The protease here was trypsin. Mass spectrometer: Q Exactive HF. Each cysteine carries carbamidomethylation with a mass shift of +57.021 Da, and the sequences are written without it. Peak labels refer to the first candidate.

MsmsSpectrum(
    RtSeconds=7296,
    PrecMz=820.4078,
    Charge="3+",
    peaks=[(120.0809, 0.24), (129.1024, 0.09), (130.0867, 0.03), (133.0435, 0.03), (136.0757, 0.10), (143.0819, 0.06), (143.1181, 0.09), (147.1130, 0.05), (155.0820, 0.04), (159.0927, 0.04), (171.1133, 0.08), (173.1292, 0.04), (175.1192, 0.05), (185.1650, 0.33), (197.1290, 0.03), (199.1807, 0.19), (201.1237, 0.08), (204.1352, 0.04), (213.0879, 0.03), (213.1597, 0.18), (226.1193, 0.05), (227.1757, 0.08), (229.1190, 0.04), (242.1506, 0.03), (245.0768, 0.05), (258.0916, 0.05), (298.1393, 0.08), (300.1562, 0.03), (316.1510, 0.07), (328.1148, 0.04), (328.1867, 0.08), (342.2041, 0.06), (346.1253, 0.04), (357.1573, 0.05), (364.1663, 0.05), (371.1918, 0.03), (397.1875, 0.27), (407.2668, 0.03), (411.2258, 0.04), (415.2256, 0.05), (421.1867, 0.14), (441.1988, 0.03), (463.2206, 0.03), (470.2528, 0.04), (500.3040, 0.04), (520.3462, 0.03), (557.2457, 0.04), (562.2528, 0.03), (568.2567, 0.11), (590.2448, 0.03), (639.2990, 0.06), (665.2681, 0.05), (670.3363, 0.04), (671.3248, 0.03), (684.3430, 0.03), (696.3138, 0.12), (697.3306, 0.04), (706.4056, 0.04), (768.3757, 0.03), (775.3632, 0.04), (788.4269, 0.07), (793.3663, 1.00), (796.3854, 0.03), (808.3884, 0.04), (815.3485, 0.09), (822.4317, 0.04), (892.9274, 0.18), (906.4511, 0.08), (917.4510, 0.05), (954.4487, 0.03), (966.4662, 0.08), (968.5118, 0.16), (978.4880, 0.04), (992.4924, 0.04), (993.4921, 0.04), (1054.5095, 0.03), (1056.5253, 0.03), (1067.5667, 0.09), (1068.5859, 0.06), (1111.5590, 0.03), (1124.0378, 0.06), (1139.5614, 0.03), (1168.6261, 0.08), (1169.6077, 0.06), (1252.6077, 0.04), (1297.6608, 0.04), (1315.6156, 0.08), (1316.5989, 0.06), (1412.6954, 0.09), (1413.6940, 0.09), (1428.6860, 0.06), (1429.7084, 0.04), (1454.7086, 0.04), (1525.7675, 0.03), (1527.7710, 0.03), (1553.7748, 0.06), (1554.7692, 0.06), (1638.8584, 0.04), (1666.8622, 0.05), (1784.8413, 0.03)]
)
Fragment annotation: -
First choice: not identified
Neutral mass: 2458.202 Da